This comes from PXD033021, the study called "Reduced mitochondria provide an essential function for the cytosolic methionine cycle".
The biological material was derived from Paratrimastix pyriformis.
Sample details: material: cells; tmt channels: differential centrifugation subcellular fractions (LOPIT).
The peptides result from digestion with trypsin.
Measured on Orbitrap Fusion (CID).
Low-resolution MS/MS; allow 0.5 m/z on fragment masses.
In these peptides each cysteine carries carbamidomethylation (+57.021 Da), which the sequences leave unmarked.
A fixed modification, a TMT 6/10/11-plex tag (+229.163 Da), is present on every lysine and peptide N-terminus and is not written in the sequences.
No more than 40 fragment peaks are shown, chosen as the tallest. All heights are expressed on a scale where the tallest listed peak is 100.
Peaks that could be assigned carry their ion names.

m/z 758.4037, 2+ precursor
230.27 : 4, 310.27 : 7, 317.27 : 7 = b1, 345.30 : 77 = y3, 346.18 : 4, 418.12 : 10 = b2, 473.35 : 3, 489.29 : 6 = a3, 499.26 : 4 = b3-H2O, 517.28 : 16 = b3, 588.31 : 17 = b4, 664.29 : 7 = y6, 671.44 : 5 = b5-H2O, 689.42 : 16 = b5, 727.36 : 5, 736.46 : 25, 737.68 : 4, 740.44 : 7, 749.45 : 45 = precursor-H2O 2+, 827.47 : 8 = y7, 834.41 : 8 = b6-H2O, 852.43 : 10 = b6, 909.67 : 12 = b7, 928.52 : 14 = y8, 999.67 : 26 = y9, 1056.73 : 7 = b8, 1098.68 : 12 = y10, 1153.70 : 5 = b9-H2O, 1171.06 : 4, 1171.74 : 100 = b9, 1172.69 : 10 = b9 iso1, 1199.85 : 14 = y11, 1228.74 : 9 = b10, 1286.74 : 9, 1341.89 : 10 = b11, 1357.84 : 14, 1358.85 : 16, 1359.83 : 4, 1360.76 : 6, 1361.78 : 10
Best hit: STVATYGFDGIR
Confidence in the match: 0.99
Could also be: none in contention
Mods: only the fixed ones | Theoretical neutral mass: 1514.7932 Da | Precursor error: -0.2 ppm | Intensity explained: 79% | Backbone bonds with an ion: 11 of 11 | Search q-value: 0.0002 | Observed mass: 1514.793 Da | Order taken from the database: none